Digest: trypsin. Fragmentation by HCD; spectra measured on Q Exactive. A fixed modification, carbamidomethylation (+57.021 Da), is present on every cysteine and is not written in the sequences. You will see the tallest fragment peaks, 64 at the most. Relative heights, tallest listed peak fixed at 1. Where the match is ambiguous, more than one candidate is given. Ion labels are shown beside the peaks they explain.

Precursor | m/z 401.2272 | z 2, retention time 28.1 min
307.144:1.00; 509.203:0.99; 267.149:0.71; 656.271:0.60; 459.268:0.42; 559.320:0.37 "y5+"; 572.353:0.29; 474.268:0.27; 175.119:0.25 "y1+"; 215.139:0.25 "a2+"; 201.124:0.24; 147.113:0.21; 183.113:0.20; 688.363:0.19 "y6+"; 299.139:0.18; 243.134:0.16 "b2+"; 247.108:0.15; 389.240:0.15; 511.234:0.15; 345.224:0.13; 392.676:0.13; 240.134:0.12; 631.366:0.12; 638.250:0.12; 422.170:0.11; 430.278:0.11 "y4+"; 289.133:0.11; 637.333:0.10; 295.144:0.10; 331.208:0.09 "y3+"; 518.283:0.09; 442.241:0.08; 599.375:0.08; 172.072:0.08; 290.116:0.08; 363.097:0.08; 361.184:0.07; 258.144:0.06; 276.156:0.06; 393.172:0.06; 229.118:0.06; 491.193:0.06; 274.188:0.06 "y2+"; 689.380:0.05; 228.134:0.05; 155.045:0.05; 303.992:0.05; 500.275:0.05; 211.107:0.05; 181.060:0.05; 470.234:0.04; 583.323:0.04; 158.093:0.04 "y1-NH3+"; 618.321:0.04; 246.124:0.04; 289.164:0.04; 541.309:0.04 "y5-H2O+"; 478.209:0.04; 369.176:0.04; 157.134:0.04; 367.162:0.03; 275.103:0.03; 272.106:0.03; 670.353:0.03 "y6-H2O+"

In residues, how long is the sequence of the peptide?
A total of 7 residues.

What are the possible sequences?
  LEEVGVR (confidence 0.98)

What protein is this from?
Apolipoprotein E (APOE, Q03247), residues 235 to 241; number of other genes with the same peptide: 1.

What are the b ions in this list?
b2.